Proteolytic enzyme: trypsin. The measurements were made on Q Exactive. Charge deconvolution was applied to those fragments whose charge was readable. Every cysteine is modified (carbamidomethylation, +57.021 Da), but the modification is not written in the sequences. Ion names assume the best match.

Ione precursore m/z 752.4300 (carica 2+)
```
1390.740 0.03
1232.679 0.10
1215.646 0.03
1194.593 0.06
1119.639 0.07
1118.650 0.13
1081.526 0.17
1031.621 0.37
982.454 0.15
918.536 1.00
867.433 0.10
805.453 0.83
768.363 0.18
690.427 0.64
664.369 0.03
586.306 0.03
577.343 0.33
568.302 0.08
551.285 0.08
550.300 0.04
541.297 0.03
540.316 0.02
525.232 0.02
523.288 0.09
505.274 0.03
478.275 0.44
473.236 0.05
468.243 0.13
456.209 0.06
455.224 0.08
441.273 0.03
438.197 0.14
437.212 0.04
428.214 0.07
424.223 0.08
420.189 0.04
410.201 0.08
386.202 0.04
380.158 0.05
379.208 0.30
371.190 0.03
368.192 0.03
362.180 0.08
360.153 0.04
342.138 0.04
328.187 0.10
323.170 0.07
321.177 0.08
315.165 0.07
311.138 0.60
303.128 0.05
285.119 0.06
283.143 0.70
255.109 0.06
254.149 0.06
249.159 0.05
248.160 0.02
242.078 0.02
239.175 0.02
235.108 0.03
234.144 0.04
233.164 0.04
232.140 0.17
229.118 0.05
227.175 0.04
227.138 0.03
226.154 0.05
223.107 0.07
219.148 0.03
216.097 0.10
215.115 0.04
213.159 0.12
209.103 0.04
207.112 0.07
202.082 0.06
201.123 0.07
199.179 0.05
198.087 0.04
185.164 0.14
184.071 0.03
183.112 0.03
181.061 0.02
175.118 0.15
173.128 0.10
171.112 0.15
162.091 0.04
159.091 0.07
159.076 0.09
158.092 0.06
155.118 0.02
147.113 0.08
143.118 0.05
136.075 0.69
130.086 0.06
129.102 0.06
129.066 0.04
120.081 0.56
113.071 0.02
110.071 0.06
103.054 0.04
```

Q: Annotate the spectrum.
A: 175.118 = y1 | 232.140 = y2 | 379.208 = y3 | 478.275 = y4 | 577.343 = y5 | 690.427 = y6 | 805.453 = y7 | 918.536 = y8 | 1031.621 = y9 | 1118.650 = y10 | 171.112 = b2 | 386.202 = b4 | 473.236 = b5 | 158.092 = y1-NH3 | 215.115 = y2-NH3 | 362.180 = y3-NH3 | 254.149 = b3-H2O | 368.192 = b4-H2O | 455.224 = b5-H2O | 456.209 = b5-NH3 | 568.302 = b6-H2O | 143.118 = a2 | 159.076 = int(GT) | 173.128 = int(SL-CO) | 183.112 = int(SL-H2O) | 184.071 = int(NS-H2O) | 185.164 = int(LV-CO) | 198.087 = int(TN-H2O) | 199.179 = int(LL-CO) | 201.123 = int(SL) | 202.082 = int(NS) | 213.159 = int(LV) | 216.097 = int(TN) | 227.175 = int(LL) | 229.118 = int(LD) | 285.119 = int(TNS-H2O) | 303.128 = int(TNS) | 315.165 = int(NSL) | 328.187 = int(DLV) | 360.153 = int(GTNS) | 120.081 = immonium F

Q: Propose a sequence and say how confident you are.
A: LGTNSLLDLVVFGR
Probability correct: 99%

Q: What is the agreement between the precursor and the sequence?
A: Theory gives m/z 752.4301; the error is then -0.2 ppm.